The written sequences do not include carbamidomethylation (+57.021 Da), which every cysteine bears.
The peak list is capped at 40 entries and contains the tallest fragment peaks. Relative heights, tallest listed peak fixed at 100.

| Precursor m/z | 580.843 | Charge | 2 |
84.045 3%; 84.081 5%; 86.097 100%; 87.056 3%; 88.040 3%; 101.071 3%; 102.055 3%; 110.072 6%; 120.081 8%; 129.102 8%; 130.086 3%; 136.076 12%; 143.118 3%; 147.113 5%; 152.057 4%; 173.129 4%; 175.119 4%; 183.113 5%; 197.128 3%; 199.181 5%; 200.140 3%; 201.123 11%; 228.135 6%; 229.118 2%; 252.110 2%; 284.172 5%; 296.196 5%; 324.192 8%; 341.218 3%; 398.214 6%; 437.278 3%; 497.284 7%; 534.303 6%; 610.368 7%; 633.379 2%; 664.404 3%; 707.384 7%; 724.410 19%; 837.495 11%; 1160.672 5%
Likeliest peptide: (-17.03)-QVIINLVNHK
Confidence in the match: 99%
Molecular formula: C53H89N15O14 | Matched intensity: 77% | Bonds covered: 7 of 9 | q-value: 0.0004 | Protein: Phosphatidylinositol-3-phosphatase SAC1 (Sacm1l, Q9EP69) | Protein positions: 302-311 | Order not shown by the fragments: Q1-I3
Peak assignments:
a1: 84.045
imm(K-NH3): 84.081
imm(L/I): 86.097
imm(N): 87.056
imm(Q): 101.071
imm(H): 110.072
y1-H2O: 129.102
y1-NH3: 130.086
y1: 147.113
a2: 183.113
internal IN-CO: 200.140
internal IN: 228.135
internal NH: 252.110
y2: 284.172
a3: 296.196
b3: 324.192
internal IIN: 341.218
y3: 398.214
b4: 437.278
y4: 497.284
y5: 610.368
b6: 664.404
y6-NH3: 707.384
y6: 724.410
y7: 837.495
precursor: 1160.672

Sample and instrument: Biological source: Mus musculus. Sample conditions: strain: NOD; material: pancreatic islets. Protein cleavage by trypsin. Instrument used: timsTOF. Processing: isotope clusters collapsed and converted to charge 1; other peaks left as measured.